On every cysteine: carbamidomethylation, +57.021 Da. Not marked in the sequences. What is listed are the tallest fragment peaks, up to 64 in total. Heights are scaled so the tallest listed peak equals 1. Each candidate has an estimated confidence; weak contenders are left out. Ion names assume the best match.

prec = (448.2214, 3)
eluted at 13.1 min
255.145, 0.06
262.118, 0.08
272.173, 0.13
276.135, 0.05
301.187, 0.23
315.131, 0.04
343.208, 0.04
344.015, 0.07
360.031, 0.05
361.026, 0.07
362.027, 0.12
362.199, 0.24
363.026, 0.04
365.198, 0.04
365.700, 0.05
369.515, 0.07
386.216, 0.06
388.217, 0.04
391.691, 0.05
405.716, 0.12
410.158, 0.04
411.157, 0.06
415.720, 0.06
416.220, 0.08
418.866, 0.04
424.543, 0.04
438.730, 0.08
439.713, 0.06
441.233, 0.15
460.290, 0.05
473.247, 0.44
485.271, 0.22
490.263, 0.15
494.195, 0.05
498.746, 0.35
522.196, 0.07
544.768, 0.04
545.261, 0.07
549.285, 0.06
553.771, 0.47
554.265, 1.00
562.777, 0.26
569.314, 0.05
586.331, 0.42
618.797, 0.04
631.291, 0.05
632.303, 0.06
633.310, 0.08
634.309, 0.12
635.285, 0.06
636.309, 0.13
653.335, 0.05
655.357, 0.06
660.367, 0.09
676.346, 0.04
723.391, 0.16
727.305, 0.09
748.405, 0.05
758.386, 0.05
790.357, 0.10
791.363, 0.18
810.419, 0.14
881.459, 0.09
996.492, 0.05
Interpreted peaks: y2 +PR 272.17 | y3 +N 386.22 | y4 +S 473.25 | y5 +L 586.33 | y6 +H 723.39 | y6(2+) 362.20 | y7 +S 810.42 | y7(2+) 405.72 | y8 +A 881.46 | y8(2+) 441.23 | y9 +D 996.49 | y9(2+) 498.75 | y10(2+) +Q 562.78 | y11(2+) +F 636.31 | y11(3+) 424.54 | y2-17 255.15 | y10-18(2+) 553.77 | y10-17(2+) 554.27 | internal-FQ 276.14 | internal-QDA 315.13
Match: AFQDASHLSNPR (secure)
Modifications: none
Monoisotopic mass: 1341.6426 Da
Mass error: -0.1 ppm
Explained intensity: 57%
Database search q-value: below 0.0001
Protein: Alcohol dehydrogenase, iron-containing (MXAN_5629, Q1D0Q5)
Residues: 368-379
Protein's organism: Myxococcus xanthus

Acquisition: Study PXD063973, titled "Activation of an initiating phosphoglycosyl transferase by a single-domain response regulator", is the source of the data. Sample from Myxococcus xanthus DK 1622. enzyme=trypsin. MS2 spectra: HCD, acquired on Orbitrap Exploris 480.